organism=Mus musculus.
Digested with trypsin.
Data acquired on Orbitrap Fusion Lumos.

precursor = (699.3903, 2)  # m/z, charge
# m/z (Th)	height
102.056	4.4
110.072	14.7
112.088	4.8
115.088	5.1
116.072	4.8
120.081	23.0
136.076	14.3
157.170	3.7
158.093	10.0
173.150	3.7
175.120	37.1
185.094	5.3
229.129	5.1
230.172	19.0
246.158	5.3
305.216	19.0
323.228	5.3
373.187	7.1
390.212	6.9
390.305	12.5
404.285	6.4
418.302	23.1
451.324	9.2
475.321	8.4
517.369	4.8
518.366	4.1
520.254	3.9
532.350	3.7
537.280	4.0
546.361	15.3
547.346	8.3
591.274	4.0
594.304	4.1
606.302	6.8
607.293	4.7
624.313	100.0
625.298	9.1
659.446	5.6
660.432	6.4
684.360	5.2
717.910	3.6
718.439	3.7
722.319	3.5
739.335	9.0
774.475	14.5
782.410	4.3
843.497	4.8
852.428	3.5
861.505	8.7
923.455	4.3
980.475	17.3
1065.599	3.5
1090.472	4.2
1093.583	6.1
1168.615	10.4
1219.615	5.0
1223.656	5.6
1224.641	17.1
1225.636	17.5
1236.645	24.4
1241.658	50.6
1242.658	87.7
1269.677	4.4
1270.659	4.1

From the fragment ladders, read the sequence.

The precursor ion (m/z 699.3903, charge 2+) has a neutral mass of 1396.766 Da.

We read the y series from the C-terminus, starting from water plus a proton (19.018):
y1 175.120: +156.102 = R
y2 246.158: +71.038 = A
y4 390.212: +144.054 = tentatively G + S, order unknown
y5 537.280: +147.068 = F
y6 624.313: +87.033 = S
y7 739.335: +115.022 = D
y8 852.428: +113.093 = L/I
y9 923.455: +71.027 = A
y10 980.475: +57.020 = G
Gap between the last y ion and the whole peptide (MH+): 417.30 = L/I with the terminal +304.21

The b series goes from the N-terminus, and its starting value is a proton (1.007):
b1 418.302: +417.295 = L/I with the terminal +304.21
b2 475.321: +57.019 = G
b3 546.361: +71.040 = A
b4 659.446: +113.085 = L/I
b5 774.475: +115.029 = D
b6 861.505: +87.030 = S
b8 1065.599: +204.094 = tentatively F + G, order unknown
b10 1223.656: +158.057 = tentatively A + S, or G + T, order unknown
Between the last b ion and the whole peptide (MH+ - H2O): 156.11 = R

b 1065.599 plus y 390.212 differs from the neutral mass plus two protons by 57.03 = G
b 1065.599 plus y 246.158 differs from the neutral mass plus two protons by 87.02 = S

The match is [TMTpro]-LGALDSFGSAR (calculated mass 1396.764 Da). Note that the steps do not separate L from I.

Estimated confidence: very high
Annotation: y1 175.120, y2 246.158, y4 390.212, y5 537.280, y6 624.313, y7 739.335, y8 852.428, y9 923.455, y10 980.475, b1 418.302, b2 475.321, b3 546.361, b4 659.446, b5 774.475, b6 861.505, b8 1065.599, b10 1223.656, y1-NH3 158.093, y2-NH3 229.129, y4-NH3 373.187, y5-NH3 520.254, y6-H2O 606.302, y6-NH3 607.293, y7-NH3 722.319, b6-H2O 843.497, a1 390.305, a3 518.366, imm R-NH3 112.088, imm F 120.081, cleaved tag 305.216